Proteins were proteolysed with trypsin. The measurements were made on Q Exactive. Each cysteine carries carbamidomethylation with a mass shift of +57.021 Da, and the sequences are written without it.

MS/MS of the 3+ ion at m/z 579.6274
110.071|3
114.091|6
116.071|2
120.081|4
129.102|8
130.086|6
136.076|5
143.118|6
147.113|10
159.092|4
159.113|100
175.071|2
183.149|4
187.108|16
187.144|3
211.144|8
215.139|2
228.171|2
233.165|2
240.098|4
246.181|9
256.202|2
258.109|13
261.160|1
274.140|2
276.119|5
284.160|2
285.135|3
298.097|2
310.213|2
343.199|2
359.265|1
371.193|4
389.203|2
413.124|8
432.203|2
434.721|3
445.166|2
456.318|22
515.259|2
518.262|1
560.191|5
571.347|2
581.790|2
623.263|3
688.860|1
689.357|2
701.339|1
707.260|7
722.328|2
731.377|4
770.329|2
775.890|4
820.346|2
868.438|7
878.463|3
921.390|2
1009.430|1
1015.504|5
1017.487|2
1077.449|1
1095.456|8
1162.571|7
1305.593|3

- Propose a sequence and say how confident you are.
  SVSSTIFFHCDPLVK (confident)

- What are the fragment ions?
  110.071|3 immonium H
114.091|6 unassigned
116.071|2 unassigned
120.081|4 immonium F
129.102|8 y1-H2O+
130.086|6 y1-NH3+
136.076|5 unassigned
143.118|6 unassigned
147.113|10 y1+
159.092|4 unassigned
159.113|100 a2+
175.071|2 int(SS)
183.149|4 int(PL-CO)
187.108|16 b2+
187.144|3 int(TI-CO)
211.144|8 int(PL)
215.139|2 int(TI)
228.171|2 y2-H2O+
233.165|2 int(IF-CO)
240.098|4 unassigned
246.181|9 y2+
256.202|2 unassigned
258.109|13 int(SST-H2O)
261.160|1 int(IF)
274.140|2 b3+
276.119|5 int(SST)
284.160|2 unassigned
285.135|3 int(FH)
298.097|2 int(HC)
310.213|2 int(PLV)
343.199|2 unassigned
359.265|1 y3+
371.193|4 unassigned
389.203|2 int(SSTI)
413.124|8 int(HCD)
432.203|2 int(FFH)
434.721|3 y7++
445.166|2 int(FHC)
456.318|22 y4+
515.259|2 unassigned
518.262|1 unassigned
560.191|5 int(FHCD)
571.347|2 y5+
581.790|2 y9++
623.263|3 unassigned
688.860|1 y11++
689.357|2 y11++ 13C
701.339|1 unassigned
707.260|7 unassigned
722.328|2 unassigned
731.377|4 y6+
770.329|2 unassigned
775.890|4 y13++
820.346|2 unassigned
868.438|7 y7+
878.463|3 unassigned
921.390|2 unassigned
1009.430|1 unassigned
1015.504|5 y8+
1017.487|2 unassigned
1077.449|1 unassigned
1095.456|8 unassigned
1162.571|7 y9+
1305.593|3 unassigned

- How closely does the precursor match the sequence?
  Theory gives m/z 579.6274; the error is then 0.0 ppm.